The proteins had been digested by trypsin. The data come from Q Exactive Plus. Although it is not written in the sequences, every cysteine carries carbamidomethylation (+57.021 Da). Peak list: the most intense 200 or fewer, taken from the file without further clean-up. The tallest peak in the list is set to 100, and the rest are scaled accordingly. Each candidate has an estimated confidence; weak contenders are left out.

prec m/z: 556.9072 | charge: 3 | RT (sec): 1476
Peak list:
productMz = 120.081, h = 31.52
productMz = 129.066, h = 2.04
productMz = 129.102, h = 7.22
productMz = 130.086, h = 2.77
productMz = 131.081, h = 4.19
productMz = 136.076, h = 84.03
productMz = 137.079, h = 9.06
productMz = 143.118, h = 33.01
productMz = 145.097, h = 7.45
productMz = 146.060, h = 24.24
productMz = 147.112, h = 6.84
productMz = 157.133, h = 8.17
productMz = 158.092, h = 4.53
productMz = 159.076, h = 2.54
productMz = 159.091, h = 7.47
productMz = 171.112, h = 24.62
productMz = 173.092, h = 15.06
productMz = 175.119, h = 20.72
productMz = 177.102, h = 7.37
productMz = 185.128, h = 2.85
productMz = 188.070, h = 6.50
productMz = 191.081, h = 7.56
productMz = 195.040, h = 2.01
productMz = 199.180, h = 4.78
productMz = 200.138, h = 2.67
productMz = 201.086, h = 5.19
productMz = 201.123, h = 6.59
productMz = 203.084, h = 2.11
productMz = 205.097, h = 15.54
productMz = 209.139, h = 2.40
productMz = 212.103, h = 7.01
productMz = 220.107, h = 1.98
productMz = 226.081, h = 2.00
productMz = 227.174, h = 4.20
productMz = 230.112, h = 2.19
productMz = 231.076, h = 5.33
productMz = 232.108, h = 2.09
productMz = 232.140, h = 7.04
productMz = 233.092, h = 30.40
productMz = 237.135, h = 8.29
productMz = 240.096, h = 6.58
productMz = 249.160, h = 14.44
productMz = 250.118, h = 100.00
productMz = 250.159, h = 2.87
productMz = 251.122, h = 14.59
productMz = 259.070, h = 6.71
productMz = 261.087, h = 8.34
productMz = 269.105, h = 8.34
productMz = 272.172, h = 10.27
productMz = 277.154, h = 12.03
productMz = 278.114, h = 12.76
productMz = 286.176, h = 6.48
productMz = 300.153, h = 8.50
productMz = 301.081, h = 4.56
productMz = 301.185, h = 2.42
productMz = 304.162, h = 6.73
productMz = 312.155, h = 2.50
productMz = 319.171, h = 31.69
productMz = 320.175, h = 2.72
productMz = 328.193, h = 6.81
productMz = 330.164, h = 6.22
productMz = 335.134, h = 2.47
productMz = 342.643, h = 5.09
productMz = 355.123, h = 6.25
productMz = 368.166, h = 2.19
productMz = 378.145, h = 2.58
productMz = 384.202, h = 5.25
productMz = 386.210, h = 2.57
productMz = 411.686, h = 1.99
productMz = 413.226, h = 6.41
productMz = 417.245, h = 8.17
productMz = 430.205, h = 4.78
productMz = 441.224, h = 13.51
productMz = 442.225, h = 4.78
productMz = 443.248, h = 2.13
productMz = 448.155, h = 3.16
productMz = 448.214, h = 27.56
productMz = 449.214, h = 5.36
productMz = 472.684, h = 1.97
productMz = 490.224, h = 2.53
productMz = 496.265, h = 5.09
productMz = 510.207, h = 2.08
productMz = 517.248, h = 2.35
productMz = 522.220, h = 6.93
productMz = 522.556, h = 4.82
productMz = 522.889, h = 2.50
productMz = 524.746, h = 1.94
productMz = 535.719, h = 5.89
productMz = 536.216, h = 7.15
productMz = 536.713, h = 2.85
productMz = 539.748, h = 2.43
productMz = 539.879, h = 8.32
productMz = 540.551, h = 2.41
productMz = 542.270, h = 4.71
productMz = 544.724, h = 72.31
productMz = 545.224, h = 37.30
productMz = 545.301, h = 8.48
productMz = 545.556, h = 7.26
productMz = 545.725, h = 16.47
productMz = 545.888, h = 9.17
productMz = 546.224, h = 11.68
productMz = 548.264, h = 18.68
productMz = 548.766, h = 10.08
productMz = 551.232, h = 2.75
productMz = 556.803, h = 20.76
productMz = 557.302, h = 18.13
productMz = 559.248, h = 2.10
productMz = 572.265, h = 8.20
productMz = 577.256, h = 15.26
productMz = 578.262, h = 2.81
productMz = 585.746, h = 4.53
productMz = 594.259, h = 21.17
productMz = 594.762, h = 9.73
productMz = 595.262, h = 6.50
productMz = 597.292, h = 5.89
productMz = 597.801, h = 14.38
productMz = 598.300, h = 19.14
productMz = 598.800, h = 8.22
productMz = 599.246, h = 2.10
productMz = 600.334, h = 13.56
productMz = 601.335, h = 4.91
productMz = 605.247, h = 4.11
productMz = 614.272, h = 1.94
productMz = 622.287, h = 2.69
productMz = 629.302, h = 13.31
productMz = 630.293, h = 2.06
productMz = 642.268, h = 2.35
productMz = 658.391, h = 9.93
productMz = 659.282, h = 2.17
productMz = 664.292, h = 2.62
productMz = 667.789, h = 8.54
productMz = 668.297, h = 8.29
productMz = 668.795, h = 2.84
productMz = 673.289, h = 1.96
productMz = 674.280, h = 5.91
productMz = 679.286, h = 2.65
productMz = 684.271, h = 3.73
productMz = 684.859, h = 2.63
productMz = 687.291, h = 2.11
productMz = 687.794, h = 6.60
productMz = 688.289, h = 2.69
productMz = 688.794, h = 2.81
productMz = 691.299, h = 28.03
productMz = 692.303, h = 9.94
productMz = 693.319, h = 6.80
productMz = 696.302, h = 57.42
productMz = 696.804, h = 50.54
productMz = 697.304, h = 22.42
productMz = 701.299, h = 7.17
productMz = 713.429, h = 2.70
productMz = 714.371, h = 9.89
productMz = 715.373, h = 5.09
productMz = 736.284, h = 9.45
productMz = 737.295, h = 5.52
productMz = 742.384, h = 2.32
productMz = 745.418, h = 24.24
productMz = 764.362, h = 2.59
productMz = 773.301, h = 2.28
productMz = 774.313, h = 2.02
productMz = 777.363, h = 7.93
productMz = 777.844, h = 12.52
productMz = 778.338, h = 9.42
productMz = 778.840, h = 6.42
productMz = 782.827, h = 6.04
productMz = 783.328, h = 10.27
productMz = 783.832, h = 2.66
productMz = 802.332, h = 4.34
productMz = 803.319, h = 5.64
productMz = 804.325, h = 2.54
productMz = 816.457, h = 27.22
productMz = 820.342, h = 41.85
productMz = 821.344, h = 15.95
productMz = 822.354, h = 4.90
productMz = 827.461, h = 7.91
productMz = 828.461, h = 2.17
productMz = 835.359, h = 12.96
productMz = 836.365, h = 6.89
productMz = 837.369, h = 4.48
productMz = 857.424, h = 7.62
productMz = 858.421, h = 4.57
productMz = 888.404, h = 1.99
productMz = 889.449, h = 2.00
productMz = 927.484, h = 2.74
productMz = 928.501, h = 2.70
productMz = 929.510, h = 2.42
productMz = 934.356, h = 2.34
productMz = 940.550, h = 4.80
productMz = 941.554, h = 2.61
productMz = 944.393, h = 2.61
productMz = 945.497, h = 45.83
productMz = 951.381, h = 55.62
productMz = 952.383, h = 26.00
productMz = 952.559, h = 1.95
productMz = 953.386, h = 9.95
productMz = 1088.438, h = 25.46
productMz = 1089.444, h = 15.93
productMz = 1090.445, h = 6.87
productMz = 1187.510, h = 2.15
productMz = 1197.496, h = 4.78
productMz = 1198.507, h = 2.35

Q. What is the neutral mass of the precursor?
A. Neutral mass: 1667.700 Da; formula: (m/z − 1.00728) × 3.

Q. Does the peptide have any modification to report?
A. No, none.

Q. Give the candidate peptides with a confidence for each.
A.
- NYGFVHMENEESGR	0.99

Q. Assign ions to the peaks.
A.
- imm. F, 120.081
- imm. Y, 136.076
- imm. Y iso1, 137.079
- y1-NH3, 158.092
- y1, 175.119
- internal GF-CO, 177.102
- internal GF, 205.097
- internal VH-CO, 209.139
- y2, 232.140
- internal VH, 237.135
- a2, 250.118
- a2 iso1, 251.122
- b2-NH3, 261.087
- internal HM, 269.105
- b2, 278.114
- y3, 319.171
- y3 iso1, 320.175
- b3, 335.134
- internal FVH, 384.202
- y4-H2O, 430.205
- internal GFVH, 441.224
- internal GFVH iso1, 442.225
- y4, 448.214
- y4 iso1, 449.214
- y9-H2O²⁺, 535.719
- y9-NH3²⁺, 536.216
- y9-NH3²⁺ iso1, 536.713
- y9²⁺, 544.724
- y9²⁺ iso1, 545.224
- y9²⁺ iso2, 545.725
- y9²⁺ iso3, 546.224
- parent-NH3³⁺, 551.232
- y5-H2O, 559.248
- y5, 577.256
- y5 iso1, 578.262
- y10-NH3²⁺, 585.746
- y10²⁺, 594.259
- y10²⁺ iso1, 594.762
- y10²⁺ iso2, 595.262
- y11-NH3²⁺, 659.282
- y11²⁺, 667.789
- y11²⁺ iso1, 668.297
- y11²⁺ iso2, 668.795
- y6-H2O, 673.289
- y12-H2O²⁺, 687.291
- y12-NH3²⁺, 687.794
- y6, 691.299
- y6 iso1, 692.303
- y12²⁺, 696.302
- y12²⁺ iso1, 696.804
- y12²⁺ iso2, 697.304
- b6-NH3, 701.299
- y7-H2O, 802.332
- y7-NH3, 803.319
- y7-NH3 iso1, 804.325
- y7, 820.342
- y7 iso1, 821.344
- y7 iso2, 822.354
- y8-NH3, 934.356
- y8, 951.381
- y8 iso1, 952.383
- y8 iso2, 953.386
- y9, 1088.438
- y9 iso1, 1089.444
- y9 iso2, 1090.445
- y10, 1187.510

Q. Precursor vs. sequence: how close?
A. That is an error of 0.0 ppm, since the calculated m/z is 556.9072.

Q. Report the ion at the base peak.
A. The peak at m/z 250.118 comes from a2, that is, the first 2 residues (NY), charge 1+, minus CO.

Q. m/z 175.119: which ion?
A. m/z 175.119 is y1: the last residue (R), charge 1+.

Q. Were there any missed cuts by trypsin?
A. No missed sites.